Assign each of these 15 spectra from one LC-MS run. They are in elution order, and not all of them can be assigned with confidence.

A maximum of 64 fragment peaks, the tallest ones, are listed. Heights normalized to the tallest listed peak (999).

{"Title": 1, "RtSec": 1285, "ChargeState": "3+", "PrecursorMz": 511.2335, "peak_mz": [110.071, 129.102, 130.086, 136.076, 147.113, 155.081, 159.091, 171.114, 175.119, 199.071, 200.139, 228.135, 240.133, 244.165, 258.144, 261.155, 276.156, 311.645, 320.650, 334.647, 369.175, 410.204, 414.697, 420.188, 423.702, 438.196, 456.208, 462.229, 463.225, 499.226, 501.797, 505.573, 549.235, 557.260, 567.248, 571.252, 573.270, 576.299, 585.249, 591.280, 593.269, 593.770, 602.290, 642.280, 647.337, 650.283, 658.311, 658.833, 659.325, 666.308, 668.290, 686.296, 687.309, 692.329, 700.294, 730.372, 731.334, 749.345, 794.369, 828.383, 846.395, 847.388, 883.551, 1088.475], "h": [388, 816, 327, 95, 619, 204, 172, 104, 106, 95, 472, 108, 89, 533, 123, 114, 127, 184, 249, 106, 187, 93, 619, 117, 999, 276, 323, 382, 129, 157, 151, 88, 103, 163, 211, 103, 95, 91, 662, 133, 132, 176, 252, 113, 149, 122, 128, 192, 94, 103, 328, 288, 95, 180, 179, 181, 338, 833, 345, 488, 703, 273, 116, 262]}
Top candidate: (-18.01)-ESKEETPGTEWEK
Match confidence: 65%
Measured neutral mass: 1530.679 Da
Annotation:
mz,ion
423.70,y7^2
749.35,y6
129.10,y1-H2O
846.40,y7
585.25,b5
147.11,y1
414.70,y7-H2O^2
828.38,y7-H2O
462.23,y3
731.33,y6-H2O
668.29,b6-H2O
130.09,y1-NH3
456.21,b4
686.30,b6
438.20,b4-H2O
567.25,b5-H2O
155.08,b3-H2O^2
692.33,y5
700.29,internal PGTEWE
159.09,imm(W)
591.28,y4
658.31,y11-H2O^2
276.16,y2
258.14,y2-H2O
334.65,b6-H2O^2
571.25,internal PGTEW
199.07,b2
573.27,y4-H2O

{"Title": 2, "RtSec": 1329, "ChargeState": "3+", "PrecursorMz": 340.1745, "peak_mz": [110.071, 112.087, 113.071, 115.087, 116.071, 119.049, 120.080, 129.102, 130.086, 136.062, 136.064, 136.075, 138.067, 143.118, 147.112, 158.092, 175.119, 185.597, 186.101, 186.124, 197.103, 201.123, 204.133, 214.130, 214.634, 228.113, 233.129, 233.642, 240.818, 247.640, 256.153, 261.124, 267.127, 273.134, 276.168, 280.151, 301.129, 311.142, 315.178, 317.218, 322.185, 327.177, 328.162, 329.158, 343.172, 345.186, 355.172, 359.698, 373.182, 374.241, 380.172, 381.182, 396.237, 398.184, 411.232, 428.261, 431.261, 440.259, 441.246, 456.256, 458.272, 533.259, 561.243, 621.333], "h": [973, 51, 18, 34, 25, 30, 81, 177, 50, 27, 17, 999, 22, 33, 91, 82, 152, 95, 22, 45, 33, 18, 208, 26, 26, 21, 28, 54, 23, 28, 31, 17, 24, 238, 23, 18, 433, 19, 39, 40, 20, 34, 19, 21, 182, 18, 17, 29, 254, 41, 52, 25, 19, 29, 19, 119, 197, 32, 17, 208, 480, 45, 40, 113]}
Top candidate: HYPYIS(-18.01)TR
Match confidence: 50%
Not ruled out: HYPYIST(-18.01)R (40%)
Species: Homo sapiens; Measured neutral mass: 1017.502 Da
Annotation (first sequence):
mz,ion
136.08,imm(Y)
110.07,imm(H)
458.27,y4
301.13,b2
273.13,a2
175.12,y1
621.33,y5
158.09,y1-NH3
380.17,b3-H2O
112.09,imm(R-NH3)
561.24,b4
327.18,y3-H2O
440.26,y4-H2O
359.70,y6^2
398.18,b3
233.13,internal YP-CO
276.17,y2
328.16,y3-NH3
345.19,y3
441.25,y4-NH3
261.12,internal YP

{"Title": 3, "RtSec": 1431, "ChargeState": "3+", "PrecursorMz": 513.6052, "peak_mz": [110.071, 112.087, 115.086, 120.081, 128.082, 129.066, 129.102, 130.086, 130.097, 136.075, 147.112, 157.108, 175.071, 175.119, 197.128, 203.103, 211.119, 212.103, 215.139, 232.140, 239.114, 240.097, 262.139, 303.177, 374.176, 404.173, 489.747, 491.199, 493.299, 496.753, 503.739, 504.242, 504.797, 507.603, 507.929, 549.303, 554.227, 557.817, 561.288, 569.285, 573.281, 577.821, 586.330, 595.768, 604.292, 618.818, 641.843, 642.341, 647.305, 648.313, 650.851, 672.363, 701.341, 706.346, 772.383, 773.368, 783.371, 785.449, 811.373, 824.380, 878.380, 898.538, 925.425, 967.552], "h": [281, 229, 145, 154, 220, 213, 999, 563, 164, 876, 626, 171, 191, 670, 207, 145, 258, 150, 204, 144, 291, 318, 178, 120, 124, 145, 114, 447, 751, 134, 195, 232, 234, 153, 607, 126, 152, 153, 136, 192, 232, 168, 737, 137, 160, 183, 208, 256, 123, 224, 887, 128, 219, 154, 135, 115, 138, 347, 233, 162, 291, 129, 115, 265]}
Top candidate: QQE(-18.01)GESRLNLVQR
Match confidence: 90%
PTMs: dehydration on E3; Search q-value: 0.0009; Measured neutral mass: 1537.794 Da
Annotation:
mz,ion
493.30,y8^2
586.33,y10^2
175.12,y1
507.93,p-NH3^3
240.10,b2-NH3
239.11,b2-H2O
642.34,y11^2+i
504.24,b9-H2O^2+i
112.09,imm(R-NH3)
641.84,y11^2
503.74,b9-H2O^2
569.29,b10^2
618.82,b11^2
157.11,y1-H2O
577.82,y10-NH3^2
557.82,y9^2
507.60,p-H2O^3
554.23,b5
549.30,y9-NH3^2
303.18,y2

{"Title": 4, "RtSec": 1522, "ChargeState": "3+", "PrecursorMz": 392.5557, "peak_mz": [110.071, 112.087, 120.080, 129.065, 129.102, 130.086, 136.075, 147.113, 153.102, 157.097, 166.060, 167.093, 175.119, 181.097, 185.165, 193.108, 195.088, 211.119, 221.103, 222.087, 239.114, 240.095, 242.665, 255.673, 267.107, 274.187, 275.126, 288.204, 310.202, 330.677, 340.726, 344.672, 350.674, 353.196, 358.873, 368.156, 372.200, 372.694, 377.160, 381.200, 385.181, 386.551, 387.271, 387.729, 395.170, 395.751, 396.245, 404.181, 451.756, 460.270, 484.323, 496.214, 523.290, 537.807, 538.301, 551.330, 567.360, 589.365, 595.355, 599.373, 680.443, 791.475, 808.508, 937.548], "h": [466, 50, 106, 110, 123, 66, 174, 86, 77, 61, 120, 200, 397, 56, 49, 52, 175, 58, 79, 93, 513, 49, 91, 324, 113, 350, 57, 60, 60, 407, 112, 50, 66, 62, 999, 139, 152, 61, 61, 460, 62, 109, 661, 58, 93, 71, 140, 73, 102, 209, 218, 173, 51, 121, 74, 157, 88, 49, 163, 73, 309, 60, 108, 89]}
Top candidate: THEQLT(-18.01)PLVR
Match confidence: 90%
PTMs: dehydration on T6; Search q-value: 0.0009; Species: Mus musculus; Measured neutral mass: 1174.645 Da
Annotation:
mz,ion
358.87,y9^3
387.27,y3
239.11,b2
110.07,imm(H)
175.12,y1
274.19,y2
680.44,y6
484.32,y4
460.27,y8-H2O^2
496.21,b4
396.25,y7-NH3^2
368.16,b3
537.81,y9^2
267.11,internal HE
340.73,y6^2
386.55,p-H2O^3
808.51,y7
242.67,y4^2
937.55,y8
567.36,y5
221.10,b2-H2O
153.10,internal T(-18.01)P-CO
395.75,y7-H2O^2
791.48,y7-NH3
211.12,a2
181.10,internal T(-18.01)P
112.09,imm(R-NH3)
240.10,b4-NH3^2

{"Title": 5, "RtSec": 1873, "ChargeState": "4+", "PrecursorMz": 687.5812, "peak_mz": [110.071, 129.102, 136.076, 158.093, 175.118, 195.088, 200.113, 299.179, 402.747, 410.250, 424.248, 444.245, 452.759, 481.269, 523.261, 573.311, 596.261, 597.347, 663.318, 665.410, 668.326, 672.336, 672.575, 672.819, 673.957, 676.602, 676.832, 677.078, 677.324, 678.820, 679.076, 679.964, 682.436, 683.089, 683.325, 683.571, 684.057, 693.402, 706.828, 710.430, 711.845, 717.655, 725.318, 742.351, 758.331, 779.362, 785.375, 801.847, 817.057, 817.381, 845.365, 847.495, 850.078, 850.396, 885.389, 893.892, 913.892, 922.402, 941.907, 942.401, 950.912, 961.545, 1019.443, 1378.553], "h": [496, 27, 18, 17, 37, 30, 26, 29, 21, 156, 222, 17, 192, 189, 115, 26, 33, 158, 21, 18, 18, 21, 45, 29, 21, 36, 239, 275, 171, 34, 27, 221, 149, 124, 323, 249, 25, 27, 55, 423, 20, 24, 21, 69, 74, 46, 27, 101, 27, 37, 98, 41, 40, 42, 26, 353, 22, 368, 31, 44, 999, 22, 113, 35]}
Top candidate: unknown
Measured neutral mass: 2746.296 Da

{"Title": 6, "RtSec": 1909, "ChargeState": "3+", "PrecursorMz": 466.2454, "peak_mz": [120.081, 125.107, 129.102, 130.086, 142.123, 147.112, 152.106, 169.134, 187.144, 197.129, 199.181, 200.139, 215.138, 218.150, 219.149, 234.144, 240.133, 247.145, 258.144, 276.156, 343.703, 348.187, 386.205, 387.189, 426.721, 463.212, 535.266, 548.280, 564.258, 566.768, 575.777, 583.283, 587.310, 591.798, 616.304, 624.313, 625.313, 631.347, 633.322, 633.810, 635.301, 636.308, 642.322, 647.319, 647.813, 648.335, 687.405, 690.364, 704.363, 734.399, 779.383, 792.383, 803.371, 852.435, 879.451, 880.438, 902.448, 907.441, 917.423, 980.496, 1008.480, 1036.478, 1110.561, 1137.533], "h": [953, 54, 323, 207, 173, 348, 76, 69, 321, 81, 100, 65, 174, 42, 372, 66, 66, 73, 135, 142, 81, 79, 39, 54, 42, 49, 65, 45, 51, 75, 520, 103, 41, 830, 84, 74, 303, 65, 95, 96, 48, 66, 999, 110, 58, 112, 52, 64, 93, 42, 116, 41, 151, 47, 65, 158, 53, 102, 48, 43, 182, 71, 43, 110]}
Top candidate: LTSFRGSPFQEK
Match confidence: 99%
PTMs: none; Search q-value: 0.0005; Measured neutral mass: 1395.714 Da; Termini: one end was not made by the enzyme
Annotation:
mz,ion
642.32,y11^2
120.08,imm(F)
591.80,y10^2
147.11,y1
129.10,y1-H2O
187.14,a2
130.09,y1-NH3
215.14,b2
276.16,y2
258.14,y2-H2O
648.34,y5
583.28,y10-NH3^2
633.81,y11-NH3^2
633.32,y11-H2O^2
197.13,b2-H2O
387.19,y3-NH3
548.28,y9^2
792.38,y7
386.21,y3-H2O

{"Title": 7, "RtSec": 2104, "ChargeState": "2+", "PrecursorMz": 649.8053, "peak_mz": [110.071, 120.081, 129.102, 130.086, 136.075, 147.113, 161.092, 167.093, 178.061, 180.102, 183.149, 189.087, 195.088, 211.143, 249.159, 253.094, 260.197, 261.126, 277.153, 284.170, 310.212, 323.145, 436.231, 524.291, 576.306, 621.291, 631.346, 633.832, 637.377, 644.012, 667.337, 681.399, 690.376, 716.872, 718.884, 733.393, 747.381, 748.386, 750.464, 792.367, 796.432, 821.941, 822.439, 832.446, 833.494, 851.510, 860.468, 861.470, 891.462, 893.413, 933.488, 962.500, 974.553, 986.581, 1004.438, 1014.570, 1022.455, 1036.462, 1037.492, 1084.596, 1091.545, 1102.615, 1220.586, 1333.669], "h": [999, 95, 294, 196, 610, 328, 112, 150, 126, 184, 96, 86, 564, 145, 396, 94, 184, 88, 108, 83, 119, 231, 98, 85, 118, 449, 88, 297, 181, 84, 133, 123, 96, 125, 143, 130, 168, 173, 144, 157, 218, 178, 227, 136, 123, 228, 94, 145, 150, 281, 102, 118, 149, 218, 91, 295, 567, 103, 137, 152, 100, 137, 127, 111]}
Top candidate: YIETSELCGGAR
Match confidence: 70%
Measured neutral mass: 1297.596 Da
Annotation:
mz,ion
136.08,imm(Y)
1022.46,y10
249.16,a2
893.41,y9
792.37,y8
277.15,b2
1004.44,y10-H2O

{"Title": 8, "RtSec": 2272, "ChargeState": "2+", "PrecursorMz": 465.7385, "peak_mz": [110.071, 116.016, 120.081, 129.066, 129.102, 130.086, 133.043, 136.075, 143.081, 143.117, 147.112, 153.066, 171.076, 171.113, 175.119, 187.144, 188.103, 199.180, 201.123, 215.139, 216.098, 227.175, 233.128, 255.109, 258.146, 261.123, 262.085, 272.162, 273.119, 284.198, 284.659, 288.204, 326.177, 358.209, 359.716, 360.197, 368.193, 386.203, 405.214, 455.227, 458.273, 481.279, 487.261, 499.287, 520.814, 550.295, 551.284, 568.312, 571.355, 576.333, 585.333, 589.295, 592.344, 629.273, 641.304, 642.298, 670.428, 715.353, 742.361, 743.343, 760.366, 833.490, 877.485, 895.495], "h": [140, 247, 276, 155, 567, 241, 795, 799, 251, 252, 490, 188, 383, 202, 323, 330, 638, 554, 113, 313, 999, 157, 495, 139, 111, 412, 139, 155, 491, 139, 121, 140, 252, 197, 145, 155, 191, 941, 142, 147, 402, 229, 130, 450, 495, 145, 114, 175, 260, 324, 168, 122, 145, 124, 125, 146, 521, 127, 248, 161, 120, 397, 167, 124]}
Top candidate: GIGM(+15.99)GNLGPV
Match confidence: 50%
Measured neutral mass: 929.462 Da
Annotation:
mz,ion
499.29,y5
215.14,y2
143.12,a2
171.11,b2
368.19,b5-CH4SO
743.34,y8-NH3
272.16,y3
642.30,b7-NH3
641.30,b7-H2O
760.37,y8

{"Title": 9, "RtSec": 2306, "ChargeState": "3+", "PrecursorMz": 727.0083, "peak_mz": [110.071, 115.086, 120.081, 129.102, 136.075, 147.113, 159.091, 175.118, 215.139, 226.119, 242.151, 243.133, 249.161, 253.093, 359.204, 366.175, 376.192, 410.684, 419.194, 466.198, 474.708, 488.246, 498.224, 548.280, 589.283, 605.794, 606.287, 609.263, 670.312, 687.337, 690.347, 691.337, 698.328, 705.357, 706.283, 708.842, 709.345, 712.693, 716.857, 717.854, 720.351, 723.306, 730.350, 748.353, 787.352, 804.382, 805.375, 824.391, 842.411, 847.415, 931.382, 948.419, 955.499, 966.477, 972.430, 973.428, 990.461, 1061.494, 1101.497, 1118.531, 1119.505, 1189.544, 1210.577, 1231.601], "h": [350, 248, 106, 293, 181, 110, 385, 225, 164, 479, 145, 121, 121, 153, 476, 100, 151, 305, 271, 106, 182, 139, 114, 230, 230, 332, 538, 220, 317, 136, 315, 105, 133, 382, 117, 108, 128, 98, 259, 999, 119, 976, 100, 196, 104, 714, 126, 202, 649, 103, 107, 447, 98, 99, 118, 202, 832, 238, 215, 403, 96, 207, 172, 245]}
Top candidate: N(+0.98)HLDQNPQLQWNTTEPSR
Match confidence: 95%
PTMs: deamidation on N1; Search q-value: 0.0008; Measured neutral mass: 2178.003 Da
Annotation:
mz,ion
723.31,b6
990.46,y8
804.38,y7
226.12,internal PQ
359.20,y3
948.42,b8
1118.53,y9
159.09,imm(W)
110.07,imm(H)
690.35,y6
410.68,b7^2
1231.60,y10
1061.49,b9
589.28,y5
175.12,y1
609.26,b5
1101.50,y9-NH3
1189.54,b10
973.43,y8-NH3
474.71,b8^2
253.09,b2
242.15,internal QL
488.25,y4
720.35,y12-NH3^2
706.28,b6-NH3
931.38,b8-NH3
466.20,b8-NH3^2
787.35,y7-NH3
366.18,b3

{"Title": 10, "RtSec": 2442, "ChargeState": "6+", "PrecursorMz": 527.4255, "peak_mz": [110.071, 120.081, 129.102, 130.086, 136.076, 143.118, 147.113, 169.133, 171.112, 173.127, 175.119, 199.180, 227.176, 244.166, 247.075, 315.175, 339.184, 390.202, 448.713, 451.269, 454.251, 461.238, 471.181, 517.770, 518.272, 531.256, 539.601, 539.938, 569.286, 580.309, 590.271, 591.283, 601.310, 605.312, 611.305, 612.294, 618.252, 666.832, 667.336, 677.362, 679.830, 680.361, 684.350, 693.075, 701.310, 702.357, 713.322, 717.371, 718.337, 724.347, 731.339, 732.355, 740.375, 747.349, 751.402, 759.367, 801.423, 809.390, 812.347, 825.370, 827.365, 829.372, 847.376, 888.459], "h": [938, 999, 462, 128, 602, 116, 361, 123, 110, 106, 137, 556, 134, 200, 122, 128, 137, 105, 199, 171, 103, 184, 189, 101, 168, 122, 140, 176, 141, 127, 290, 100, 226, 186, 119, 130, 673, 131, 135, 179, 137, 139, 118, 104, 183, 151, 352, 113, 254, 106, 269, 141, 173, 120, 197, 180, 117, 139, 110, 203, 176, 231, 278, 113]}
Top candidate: RGTESLDHLAGLSHYYHADTSYRHFPK as its M+1 isotope
Match confidence: 90%
PTMs: none; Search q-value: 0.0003; Measured neutral mass: 3158.509 Da (M+1 peak)
Annotation:
mz,ion
120.08,imm(F)
110.07,imm(H)
136.08,imm(Y)
129.10,y1-H2O
147.11,y1
244.17,y2
448.71,b8^2
759.37,b7
518.27,y8^2
569.29,b11^2
679.83,y11^2
130.09,y1-NH3
315.18,b3
531.26,b5
611.31,y10^2

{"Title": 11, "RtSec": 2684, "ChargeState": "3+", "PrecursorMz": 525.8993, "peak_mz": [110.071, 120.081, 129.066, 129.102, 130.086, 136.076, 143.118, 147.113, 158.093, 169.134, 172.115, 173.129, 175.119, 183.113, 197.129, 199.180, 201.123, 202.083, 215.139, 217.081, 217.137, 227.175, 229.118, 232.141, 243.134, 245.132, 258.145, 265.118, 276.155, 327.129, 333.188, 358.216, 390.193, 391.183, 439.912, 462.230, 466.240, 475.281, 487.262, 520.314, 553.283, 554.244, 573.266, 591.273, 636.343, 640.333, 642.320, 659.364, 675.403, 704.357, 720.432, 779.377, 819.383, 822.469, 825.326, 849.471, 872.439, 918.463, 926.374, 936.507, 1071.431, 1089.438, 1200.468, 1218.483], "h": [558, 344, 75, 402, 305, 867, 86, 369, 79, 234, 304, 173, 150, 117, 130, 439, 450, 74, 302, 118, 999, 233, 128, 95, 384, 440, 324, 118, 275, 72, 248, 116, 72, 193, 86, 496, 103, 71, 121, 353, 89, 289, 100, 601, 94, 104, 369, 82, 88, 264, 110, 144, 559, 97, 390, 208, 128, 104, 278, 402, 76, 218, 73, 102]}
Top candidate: MLLEYTDS(-18.01)SYDEK
Match confidence: 30%
Not ruled out: MLLEYTDSS(-18.01)YDEK (30%); MLLEYTD(-18.01)SSYDEK (25%)
Species: Mus musculus; Measured neutral mass: 1574.676 Da
Annotation (first sequence):
mz,ion
217.14,a2
136.08,imm(Y)
245.13,b2
129.10,y1-H2O
825.33,y7
147.11,y1
258.15,y2-H2O
130.09,y1-NH3
554.24,y4
926.37,y8
276.16,y2
1089.44,y9
391.18,y3
487.26,b4
358.22,b3
1218.48,y10
1071.43,y9-H2O
1200.47,y10-H2O

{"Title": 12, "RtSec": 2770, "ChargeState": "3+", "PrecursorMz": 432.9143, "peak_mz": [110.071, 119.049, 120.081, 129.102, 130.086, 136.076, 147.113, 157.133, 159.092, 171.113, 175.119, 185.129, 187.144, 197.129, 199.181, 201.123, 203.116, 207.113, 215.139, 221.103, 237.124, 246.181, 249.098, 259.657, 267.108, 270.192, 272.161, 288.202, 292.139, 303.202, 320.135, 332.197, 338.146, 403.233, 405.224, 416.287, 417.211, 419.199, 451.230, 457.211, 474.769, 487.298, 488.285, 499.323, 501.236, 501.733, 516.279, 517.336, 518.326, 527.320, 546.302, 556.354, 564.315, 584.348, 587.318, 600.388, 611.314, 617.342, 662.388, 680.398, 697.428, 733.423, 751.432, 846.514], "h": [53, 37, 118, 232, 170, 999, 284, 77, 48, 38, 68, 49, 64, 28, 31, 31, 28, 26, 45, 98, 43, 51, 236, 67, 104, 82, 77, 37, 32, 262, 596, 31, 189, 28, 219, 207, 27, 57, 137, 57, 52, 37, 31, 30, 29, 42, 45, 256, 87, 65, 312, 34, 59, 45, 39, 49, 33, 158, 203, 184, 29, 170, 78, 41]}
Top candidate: no confident match
Measured neutral mass: 1295.721 Da

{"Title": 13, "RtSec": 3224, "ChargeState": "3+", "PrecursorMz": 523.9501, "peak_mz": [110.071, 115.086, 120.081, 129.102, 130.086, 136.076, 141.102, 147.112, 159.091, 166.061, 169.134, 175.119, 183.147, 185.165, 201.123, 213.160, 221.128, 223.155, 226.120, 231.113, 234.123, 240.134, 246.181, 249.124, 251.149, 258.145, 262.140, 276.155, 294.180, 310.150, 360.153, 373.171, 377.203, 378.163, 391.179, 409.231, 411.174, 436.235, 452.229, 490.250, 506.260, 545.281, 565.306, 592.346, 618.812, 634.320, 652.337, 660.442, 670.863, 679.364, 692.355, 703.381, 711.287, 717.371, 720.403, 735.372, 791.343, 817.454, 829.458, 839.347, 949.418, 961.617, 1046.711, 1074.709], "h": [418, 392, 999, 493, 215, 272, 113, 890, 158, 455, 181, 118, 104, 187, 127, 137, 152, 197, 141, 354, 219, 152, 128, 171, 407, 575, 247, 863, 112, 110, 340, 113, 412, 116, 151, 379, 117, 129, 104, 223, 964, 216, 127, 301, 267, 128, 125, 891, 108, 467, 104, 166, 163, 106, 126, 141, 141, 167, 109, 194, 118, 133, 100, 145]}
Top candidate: (+43.01)-VATHLSTPQGLQFK
Match confidence: 60%
Measured neutral mass: 1568.828 Da
Annotation:
mz,ion
120.08,imm(F)
147.11,y1
129.10,y1-H2O
110.07,imm(H)
377.20,b7^2
115.09,a1
409.23,y7^2
592.35,y5
130.09,y1-NH3
817.45,y7
703.38,y6-NH3
735.37,b7-H2O
634.32,b6-H2O
565.31,b5
720.40,y6
652.34,b6
294.18,y2
310.15,internal ATH
452.23,b4

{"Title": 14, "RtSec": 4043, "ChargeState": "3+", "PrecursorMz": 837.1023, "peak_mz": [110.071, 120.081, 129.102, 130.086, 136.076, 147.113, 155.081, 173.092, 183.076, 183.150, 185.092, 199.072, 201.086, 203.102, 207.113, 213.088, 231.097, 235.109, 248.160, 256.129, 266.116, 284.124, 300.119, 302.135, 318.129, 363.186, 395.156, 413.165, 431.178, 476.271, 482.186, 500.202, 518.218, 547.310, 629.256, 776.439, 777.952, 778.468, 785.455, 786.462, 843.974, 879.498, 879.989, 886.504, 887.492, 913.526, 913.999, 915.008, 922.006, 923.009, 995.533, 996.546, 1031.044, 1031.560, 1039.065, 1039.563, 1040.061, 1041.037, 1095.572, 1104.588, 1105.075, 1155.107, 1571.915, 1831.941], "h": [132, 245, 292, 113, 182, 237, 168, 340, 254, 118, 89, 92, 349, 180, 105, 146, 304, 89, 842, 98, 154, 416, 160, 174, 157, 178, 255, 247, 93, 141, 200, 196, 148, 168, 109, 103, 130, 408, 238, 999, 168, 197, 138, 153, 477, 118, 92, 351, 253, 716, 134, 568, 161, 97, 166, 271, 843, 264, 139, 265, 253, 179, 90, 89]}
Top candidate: EATESFASDP(+15.99)ILYRPVAVALDTK
Match confidence: 35%
Measured neutral mass: 2508.285 Da
Annotation:
mz,ion
786.46,y14^2
1040.06,y19^2
248.16,y2
923.01,y17^2
996.55,y18^2
887.49,y16^2
284.12,b3-H2O
201.09,b2
173.09,a2
231.10,internal TE
129.10,y1-H2O
1104.59,y20^2
183.08,b2-H2O
413.17,b4-H2O
120.08,imm(F)
147.11,y1
500.20,b5-H2O
136.08,imm(Y)
203.10,internal TE-CO
1155.11,y21^2
363.19,y3
302.14,b3
547.31,y5
843.97,y15^2
300.12,internal TES-H2O
318.13,internal TES
213.09,internal TE-H2O
476.27,y4
1095.57,y20-H2O^2
777.95,y14-NH3^2
130.09,y1-NH3
207.11,internal SF-CO
431.18,b4
914.00,y17-H2O^2
1571.92,y14
235.11,internal SF

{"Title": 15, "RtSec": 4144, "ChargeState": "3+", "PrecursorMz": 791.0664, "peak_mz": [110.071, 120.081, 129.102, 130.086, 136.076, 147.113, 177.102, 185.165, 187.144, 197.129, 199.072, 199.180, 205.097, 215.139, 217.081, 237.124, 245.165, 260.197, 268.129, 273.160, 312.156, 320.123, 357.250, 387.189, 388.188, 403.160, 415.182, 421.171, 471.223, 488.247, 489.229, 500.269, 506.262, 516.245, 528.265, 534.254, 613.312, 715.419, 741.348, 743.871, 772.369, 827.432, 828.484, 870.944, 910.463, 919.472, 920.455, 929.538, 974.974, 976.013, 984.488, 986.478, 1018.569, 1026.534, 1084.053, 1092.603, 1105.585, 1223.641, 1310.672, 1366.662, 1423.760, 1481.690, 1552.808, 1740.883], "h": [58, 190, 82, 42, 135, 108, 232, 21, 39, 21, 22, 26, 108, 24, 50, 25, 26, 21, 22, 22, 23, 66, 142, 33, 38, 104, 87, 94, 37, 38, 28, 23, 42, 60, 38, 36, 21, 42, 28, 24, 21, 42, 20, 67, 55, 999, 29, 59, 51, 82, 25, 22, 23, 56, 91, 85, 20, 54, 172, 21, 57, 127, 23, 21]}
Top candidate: GFN(+0.98)TLPSTEISMYTLSRDPLK
Match confidence: 99%
PTMs: deamidation on N3; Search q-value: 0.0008; Measured neutral mass: 2370.177 Da
Annotation:
mz,ion
919.47,y16^2
177.10,a2
120.08,imm(F)
1310.67,y11
357.25,y3
136.08,imm(Y)
147.11,y1
205.10,b2
403.16,b4-H2O
421.17,b4
1084.05,y19^2
415.18,internal PSTE
1092.60,y9
976.01,y17^2
129.10,y1-H2O
870.94,y15^2
320.12,b3
516.25,b5-H2O
929.54,y8
1423.76,y12
1026.53,y18^2
910.46,y16-H2O^2
1223.64,y10
217.08,internal N(+0.98)T
506.26,a5
827.43,y14^2
130.09,y1-NH3
187.14,internal TL-CO
528.27,internal PSTEI
534.25,b5
215.14,internal TL
1552.81,y13
199.07,internal N(+0.98)T-H2O
1740.88,y15
260.20,y2
197.13,internal TL-H2O
828.48,y7

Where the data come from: Organisms in this study: Homo sapiens and Mus musculus. Sample conditions: strain: C57BL/6; material: cerebellum; genotype: wild type; extract: whole tissue lysate (8 M urea); method: Orbitrap Exploris 480. Digestion was done with trypsin. Fragmentation by HCD.